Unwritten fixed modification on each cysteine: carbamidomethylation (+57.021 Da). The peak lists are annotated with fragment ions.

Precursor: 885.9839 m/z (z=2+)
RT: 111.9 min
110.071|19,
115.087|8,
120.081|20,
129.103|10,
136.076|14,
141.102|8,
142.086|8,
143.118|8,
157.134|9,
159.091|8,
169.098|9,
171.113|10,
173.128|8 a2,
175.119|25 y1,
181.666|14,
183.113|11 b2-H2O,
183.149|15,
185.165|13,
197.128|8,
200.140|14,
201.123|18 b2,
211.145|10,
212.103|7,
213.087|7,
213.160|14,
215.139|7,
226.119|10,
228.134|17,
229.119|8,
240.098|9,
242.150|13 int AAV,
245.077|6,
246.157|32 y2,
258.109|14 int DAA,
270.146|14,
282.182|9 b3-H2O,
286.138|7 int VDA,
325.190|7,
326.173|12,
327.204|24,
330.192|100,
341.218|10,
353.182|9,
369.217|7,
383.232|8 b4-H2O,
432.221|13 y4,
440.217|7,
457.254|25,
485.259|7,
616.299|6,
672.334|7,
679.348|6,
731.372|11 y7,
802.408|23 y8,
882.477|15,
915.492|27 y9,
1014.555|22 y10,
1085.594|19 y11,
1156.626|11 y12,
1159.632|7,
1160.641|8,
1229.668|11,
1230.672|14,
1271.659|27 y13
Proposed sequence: ISVTVDAAVLAAIDADAR
ID confidence: 0.99
Molecular formula: C76H131N21O27 | Theoretical neutral mass: 1769.9523 Da | Matched intensity: 34% | Protein: Antitoxin Rv0298 (Rv0298, P9WJ09) | Residues: 6-23 | Species: Mycobacterium tuberculosis

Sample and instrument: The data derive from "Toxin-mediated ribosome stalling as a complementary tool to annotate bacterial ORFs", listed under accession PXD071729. Sample origin: Mycobacterium tuberculosis H37Rv. The digestion used trypsin. The measurements were made on Orbitrap Eclipse.